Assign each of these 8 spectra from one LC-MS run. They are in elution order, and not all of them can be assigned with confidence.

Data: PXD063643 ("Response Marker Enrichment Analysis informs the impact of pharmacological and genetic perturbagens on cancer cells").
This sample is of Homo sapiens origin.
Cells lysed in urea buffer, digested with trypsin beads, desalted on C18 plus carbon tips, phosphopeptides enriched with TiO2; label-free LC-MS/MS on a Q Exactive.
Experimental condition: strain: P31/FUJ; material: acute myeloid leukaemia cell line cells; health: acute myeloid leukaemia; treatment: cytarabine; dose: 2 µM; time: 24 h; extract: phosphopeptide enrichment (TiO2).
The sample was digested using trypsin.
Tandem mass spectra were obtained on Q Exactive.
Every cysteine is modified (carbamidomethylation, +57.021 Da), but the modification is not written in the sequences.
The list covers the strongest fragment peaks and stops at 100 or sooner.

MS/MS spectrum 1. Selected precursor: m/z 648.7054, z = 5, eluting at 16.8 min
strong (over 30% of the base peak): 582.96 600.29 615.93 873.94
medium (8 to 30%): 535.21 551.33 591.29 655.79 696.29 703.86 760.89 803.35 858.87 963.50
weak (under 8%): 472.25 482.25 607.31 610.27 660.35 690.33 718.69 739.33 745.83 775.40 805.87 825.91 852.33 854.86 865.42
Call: SNVVS[Phospho]PTKNEDNGAPENSVEKPHEKPEAR 0.30; else S[Phospho]NVVSPTKNEDNGAPENSVEKPHEKPEAR 0.25; else anything else 0.45
Fragment ions for the first candidate: 472.25 [y4], 482.25 [y8++], 582.96 [y15+++], 660.35 [y11++], 760.89 [y13++], 873.94 [y15++], 963.50 [y8]

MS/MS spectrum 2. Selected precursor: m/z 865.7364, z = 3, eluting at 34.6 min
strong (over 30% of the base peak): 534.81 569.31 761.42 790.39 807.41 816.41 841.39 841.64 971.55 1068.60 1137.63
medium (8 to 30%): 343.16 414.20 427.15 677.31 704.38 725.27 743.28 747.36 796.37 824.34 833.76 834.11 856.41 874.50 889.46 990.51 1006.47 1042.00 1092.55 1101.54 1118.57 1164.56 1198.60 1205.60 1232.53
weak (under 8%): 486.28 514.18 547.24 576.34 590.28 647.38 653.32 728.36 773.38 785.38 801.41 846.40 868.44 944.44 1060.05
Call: GAWGNNM[Oxidation]NSGLNKS[Phospho]PPLGGAQTISK 0.70; else GAWGNNM[Oxidation]NS[Phospho]GLNKSPPLGGAQTISK 0.20
Fragment ions for the first candidate: 486.28 [y10++], 534.81 [y11++], 569.31 [y12-H3PO4++], 576.34 [y5], 647.38 [y6], 704.38 [y7], 761.42 [y8], 874.50 [y9], 971.55 [y10], 1068.60 [y11], 1137.63 [y12-H3PO4], 1232.53 [b12]

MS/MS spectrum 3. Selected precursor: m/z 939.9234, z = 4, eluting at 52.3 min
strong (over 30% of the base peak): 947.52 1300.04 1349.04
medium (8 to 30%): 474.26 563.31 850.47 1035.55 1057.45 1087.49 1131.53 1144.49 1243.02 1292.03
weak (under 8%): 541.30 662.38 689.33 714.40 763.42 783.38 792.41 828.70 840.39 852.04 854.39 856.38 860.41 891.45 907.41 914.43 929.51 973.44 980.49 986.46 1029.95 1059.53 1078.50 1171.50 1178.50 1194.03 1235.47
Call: NLLEENFEEHSMS[Phospho]PEREMGNENIPSTVSTISR 0.75; else NLLEENFEEHS[Phospho]MSPEREMGNENIPSTVSTISR 0.15
Fragment ions for the first candidate: 474.26 [y9++], 563.31 [y5], 662.38 [y6], 763.42 [y7], 850.47 [y8], 860.41 [b7], 929.51 [y9-H2O], 947.52 [y9], 1178.50 [b20-H3PO4++], 1243.02 [b21-H3PO4++], 1292.03 [b21++], 1300.04 [b22-H3PO4++], 1349.04 [b22++]

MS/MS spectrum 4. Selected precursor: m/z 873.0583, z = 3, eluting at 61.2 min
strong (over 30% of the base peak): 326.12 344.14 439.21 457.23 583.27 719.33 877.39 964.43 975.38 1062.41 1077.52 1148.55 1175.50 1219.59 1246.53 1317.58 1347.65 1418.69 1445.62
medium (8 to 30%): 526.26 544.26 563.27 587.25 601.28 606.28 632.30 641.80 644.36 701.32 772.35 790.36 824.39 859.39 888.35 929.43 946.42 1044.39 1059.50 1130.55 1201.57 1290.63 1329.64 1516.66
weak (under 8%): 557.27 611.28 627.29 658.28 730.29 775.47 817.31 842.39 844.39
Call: [Acetyl]-AETLSGLGDSGAAGAAALSSASS[Phospho]ETGTR 0.85; else [Acetyl]-AETLSGLGDSGAAGAAALSSAS[Phospho]SETGTR 0.10
Fragment ions for the first candidate: 344.14 [b3], 457.23 [b4], 526.26 [b5-H2O], 544.26 [b5], 583.27 [b6-H2O], 601.28 [b6], 632.30 [y6-H3PO4], 719.33 [y7-H3PO4], 790.36 [y8-H3PO4], 817.31 [y7], 877.39 [y9-H3PO4], 888.35 [y8], 964.43 [y10-H3PO4], 975.38 [y9], 1044.39 [y10-H2O], 1062.41 [y10], 1077.52 [y11-H3PO4], 1148.55 [y12-H3PO4], 1175.50 [y11], 1219.59 [y13-H3PO4], 1246.53 [y12], 1290.63 [y14-H3PO4], 1317.58 [y13], 1347.65 [y15-H3PO4], 1418.69 [y16-H3PO4], 1445.62 [y15], 1516.66 [y16]

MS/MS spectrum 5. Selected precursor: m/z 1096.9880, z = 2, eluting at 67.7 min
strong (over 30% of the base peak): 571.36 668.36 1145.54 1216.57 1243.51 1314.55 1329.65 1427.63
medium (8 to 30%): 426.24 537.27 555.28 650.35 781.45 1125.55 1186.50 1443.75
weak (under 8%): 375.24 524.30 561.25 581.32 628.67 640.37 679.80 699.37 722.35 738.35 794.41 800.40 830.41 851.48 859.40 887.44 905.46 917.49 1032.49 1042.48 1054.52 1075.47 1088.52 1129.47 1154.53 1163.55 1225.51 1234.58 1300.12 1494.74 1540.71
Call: SGS[Phospho]IVELIAGGGSSCS[Phospho]PVLSR 0.50; else S[Phospho]GSIVELIAGGGSSCS[Phospho]PVLSR 0.45
Fragment ions for the first candidate: 375.24 [y3], 426.24 [b5-H3PO4], 555.28 [b6-H3PO4], 571.36 [y5], 640.37 [y6-H3PO4], 668.36 [b7-H3PO4], 738.35 [y6], 781.45 [b8-H3PO4], 800.40 [y7-H3PO4], 887.44 [y8-H3PO4], 1088.52 [y11-H3PO4], 1129.47 [y10], 1145.54 [y12-H3PO4], 1186.50 [y11], 1216.57 [y13-H3PO4], 1225.51 [y12-H2O], 1243.51 [y12], 1314.55 [y13], 1329.65 [y14-H3PO4], 1427.63 [y14], 1540.71 [y15]

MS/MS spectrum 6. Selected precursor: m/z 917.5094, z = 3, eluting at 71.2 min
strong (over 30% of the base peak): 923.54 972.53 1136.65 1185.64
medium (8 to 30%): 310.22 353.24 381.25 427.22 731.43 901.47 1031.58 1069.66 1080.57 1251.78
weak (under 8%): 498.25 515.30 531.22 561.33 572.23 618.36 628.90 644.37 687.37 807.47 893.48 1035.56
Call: VPLAPITDPQQLQLS[Phospho]PLKGLSLVDK 0.90
Fragment ions: 381.25 [b4], 561.33 [y5], 731.43 [y7], 807.47 [b8], 923.54 [y17-H3PO4++], 972.53 [y17++], 1031.58 [y19-H3PO4++], 1069.66 [y10], 1080.57 [y19++], 1136.65 [y21-H3PO4++], 1185.64 [y21++], 1251.78 [y12-H3PO4]

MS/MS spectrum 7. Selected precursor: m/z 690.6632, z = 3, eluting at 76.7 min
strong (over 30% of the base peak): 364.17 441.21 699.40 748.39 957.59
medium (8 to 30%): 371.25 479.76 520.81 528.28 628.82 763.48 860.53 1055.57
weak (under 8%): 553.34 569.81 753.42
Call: SFELPPYT[Phospho]PPPILS[Phospho]PVR 0.85; else SFELPPY[Phospho]TPPPILS[Phospho]PVR 0.05
Fragment ions for the first candidate: 371.25 [y3], 479.76 [y8++], 528.28 [y9++], 553.34 [y5-H3PO4], 569.81 [y10-H3PO4++], 748.39 [y13-H3PO4++], 763.48 [y7-H3PO4], 860.53 [y8-H3PO4], 957.59 [y9-H3PO4], 1055.57 [y9]

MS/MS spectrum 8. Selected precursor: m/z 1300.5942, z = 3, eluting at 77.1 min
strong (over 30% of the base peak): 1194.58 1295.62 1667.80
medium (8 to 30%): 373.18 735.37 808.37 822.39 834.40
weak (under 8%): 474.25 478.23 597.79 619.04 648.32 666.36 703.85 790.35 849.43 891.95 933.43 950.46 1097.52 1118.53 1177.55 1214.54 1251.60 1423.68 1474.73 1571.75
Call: GQYYGGS[Phospho]LPNVNQIGSGTMDLPFQTPFQSSGLDTSR 0.65; else GQYYGGSLPNVNQIGS[Phospho]GTMDLPFQTPFQSSGLDTSR 0.10; else GQYYGGSLPNVNQIGSGT[Phospho]MDLPFQTPFQSSGLDTSR 0.10
Fragment ions for the first candidate: 478.23 [y4], 597.79 [y11++], 666.36 [int PNVNQI], 735.37 [y7], 808.37 [b8-H3PO4], 822.39 [y8], 834.40 [y15++], 933.43 [y9-NH3], 950.46 [y9], 1097.52 [y10], 1118.53 [b11-H3PO4], 1177.55 [y11-NH3], 1194.58 [y11], 1295.62 [y12], 1423.68 [y13], 1667.80 [y15]